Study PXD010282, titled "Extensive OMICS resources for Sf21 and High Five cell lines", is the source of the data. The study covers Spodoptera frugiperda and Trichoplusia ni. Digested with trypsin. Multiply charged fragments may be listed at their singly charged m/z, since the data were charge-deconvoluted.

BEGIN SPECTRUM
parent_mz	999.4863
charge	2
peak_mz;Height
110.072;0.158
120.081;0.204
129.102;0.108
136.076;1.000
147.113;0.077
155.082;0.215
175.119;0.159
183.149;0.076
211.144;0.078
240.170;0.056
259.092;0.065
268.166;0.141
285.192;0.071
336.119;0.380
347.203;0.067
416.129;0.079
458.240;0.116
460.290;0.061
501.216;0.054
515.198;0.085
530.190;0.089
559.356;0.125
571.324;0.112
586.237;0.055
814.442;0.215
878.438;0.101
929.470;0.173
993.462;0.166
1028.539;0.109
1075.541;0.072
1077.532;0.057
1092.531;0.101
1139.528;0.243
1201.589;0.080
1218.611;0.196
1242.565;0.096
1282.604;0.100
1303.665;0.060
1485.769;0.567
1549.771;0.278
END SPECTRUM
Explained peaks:
175.119: y1+ +R
347.203: y3+ +AT
460.290: y4+ +L
559.356: y5+ +V
878.438: y8+ +GM(+15.99)D
993.462: y9+ +D
1092.531: y10+ +V
1282.604: y11+ +W(+3.99)
1549.771: y14+ +PGI
336.119: b3+ +GDY
814.442: y8-CH4SO+
929.470: y9-CH4SO+
1028.539: y10-CH4SO+
1218.611: y11-CH4SO+
1485.769: y14-CH4SO+
155.082: internal PG
183.149: internal IP-CO
211.144: internal IP
268.166: internal IPG
458.240: internal PGIW(+3.99)
136.076: Imm-Y
Proposed sequence: GDYIPGIW(+3.99)VDGM(+15.99)DVLATR (0.90)
Modifications: oxidation to kynurenine on W8 and oxidation on M12 | Theoretical neutral mass: 1996.9564 Da | Mass error: +0.8 ppm | Explained intensity: 71% | Bonds covered: 10 of 17 | Observed mass: 1996.958 Da | Order not fixed by the main ion series: G1-Y3, P5-I7, G11-D13, A16-T17